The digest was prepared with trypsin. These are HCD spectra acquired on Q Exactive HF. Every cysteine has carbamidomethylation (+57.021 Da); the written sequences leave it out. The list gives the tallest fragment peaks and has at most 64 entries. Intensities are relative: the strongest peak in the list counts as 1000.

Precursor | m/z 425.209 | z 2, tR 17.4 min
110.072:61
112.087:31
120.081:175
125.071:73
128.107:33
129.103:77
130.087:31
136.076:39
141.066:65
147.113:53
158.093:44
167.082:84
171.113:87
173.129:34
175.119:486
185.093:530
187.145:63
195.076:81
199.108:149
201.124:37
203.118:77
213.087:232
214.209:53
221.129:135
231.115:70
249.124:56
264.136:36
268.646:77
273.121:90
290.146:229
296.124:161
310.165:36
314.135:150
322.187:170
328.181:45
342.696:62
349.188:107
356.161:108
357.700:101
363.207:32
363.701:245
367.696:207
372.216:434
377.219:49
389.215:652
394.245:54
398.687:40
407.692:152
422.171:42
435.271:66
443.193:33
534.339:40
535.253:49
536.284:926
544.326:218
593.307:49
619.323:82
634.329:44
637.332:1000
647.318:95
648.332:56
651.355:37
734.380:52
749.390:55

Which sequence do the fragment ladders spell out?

Charge 2+ and m/z 425.209 put the neutral mass of the precursor at 848.403 Da.

In the y series, reading runs from the C-terminus and begins at water plus a proton (19.018):
y1 175.119: +156.101 = R
y2 290.146: +115.027 = D
y3 389.215: +99.069 = V
y4 536.284: +147.069 = F
y5 637.332: +101.048 = T
y6 734.380: +97.048 = P
Spacing between the final y ion and MH+: 115.03 = D

The b series is read from the N-terminus and starts from a proton (1.007):
b2 213.087: +212.080 = possibly D + P (order not shown)
b3 314.135: +101.048 = T

The peptide comes out as DPTFVDR, calculated mass 848.403 Da.

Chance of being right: 99%
Peak assignments:
y5 637.33
y4 536.28
y3 389.22
a2 185.09
y1 175.12
b2 213.09
y2 290.15
y6(2+) 367.70
imm. F 120.08
b3-18 296.12
b3 314.14
int PT 199.11
int TF-28 221.13
y2-17 273.12
int PT-28 171.11
y5-18 619.32
b2-18 195.08
y4(2+) 268.65
int TF-18 231.12
int TF 249.12
y6 734.38
y1-17 158.09
y5-18(2+) 310.17
b4-18 443.19
imm. R-17 112.09